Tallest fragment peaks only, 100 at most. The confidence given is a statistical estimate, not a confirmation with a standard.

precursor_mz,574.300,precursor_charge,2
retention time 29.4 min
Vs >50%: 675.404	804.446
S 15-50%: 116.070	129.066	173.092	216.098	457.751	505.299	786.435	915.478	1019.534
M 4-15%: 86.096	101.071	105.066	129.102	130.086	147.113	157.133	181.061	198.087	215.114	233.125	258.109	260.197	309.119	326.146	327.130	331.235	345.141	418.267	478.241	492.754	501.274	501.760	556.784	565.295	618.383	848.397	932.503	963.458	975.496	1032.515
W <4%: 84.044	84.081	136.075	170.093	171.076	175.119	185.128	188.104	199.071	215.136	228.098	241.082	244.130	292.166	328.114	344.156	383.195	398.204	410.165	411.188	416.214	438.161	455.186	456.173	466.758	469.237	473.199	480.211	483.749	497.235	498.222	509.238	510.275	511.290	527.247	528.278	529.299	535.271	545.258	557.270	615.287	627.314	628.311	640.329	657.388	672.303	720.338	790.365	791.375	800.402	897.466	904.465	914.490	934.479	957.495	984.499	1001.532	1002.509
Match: GASQEGLSSALK
Assignment confidence: 0.99
Not ruled out: none
Mods: none; Molecular formula: C47H82N14O19; Share of listed intensity explained: 70%; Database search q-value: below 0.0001; From protein: PSP protein (TGME49_314740, S8G2M6); Position in protein: 33-44; Protein's organism: Toxoplasma gondii; Precursor neutral mass: 1146.585 Da
Annotated peaks: 147.113 is y(1), 260.197 is y(2), 331.235 is y(3), 418.267 is y(4), 505.299 is y(5), 618.383 is y(6), 675.404 is y(7), 804.446 is y(8), 932.503 is y(9), 466.758 is y(9)++, 1019.534 is y(10), 510.275 is y(10)++, 129.066 is b(2), 216.098 is b(3), 344.156 is b(4), 473.199 is b(5), 129.102 is y(1)-H2O, 130.086 is y(1)-NH3, 657.388 is y(7)-H2O, 786.435 is y(8)-H2O, 914.490 is y(9)-H2O, 915.478 is y(9)-NH3, 457.751 is y(9)-H2O++, 1001.532 is y(10)-H2O, 1002.509 is y(10)-NH3, 501.760 is y(10)-NH3++, 198.087 is b(3)-H2O, 326.146 is b(4)-H2O, 327.130 is b(4)-NH3, 455.186 is b(5)-H2O, 456.173 is b(5)-NH3, 101.071 is a(2), 188.104 is a(3), 565.295 is precursor-H2O++, 157.133 is internal AL-CO, 185.128 is internal AL, 258.109 is internal QE, 345.141 is internal SQE, 84.044 is imm(E-H2O), 84.081 is imm(K-NH3), 86.096 is imm(L/I)

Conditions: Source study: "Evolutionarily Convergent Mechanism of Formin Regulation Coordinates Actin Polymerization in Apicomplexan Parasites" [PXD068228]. The sample was obtained from Toxoplasma gondii ME49. Proteins were proteolysed with trypsin. Acquisition instrument: Orbitrap Eclipse.